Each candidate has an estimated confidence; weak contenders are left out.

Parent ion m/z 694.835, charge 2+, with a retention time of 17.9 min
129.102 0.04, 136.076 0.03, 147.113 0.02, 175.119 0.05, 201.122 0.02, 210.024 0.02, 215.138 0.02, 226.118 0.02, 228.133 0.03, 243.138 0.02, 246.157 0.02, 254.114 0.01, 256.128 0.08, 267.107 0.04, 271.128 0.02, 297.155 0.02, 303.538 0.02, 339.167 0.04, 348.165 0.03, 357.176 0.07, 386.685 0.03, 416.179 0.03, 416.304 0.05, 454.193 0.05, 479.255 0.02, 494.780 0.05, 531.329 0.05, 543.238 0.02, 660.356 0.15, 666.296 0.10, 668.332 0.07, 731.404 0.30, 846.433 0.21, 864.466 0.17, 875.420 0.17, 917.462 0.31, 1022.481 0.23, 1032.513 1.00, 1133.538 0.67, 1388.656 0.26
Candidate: [+27.9949]-GGLTDADAEDLKR - 0.85
Elemental formula: C56H93N17O24
Share of listed intensity explained: 74%
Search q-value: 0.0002
Taxon: Chlamydomonas reinhardtii
Order taken from the database: G1-L3, L11-K12
Fragment matches: 175.119 [y1], 215.138 [int LT], 228.133 [a3], 256.128 [b3], 339.167 [b4-H2O], 357.176 [b4], 416.304 [y3], 454.193 [b5-H2O], 531.329 [y4], 543.238 [b6], 660.356 [y5], 731.404 [y6], 846.433 [y7], 917.462 [y8], 1032.513 [y9], 1133.538 [y10], 1388.656 [precursor]

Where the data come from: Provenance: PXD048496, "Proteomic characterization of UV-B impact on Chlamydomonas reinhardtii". Sample source (organism): Chlamydomonas reinhardtii. The proteins underwent trypsin digestion. Spectra from Q Exactive HF.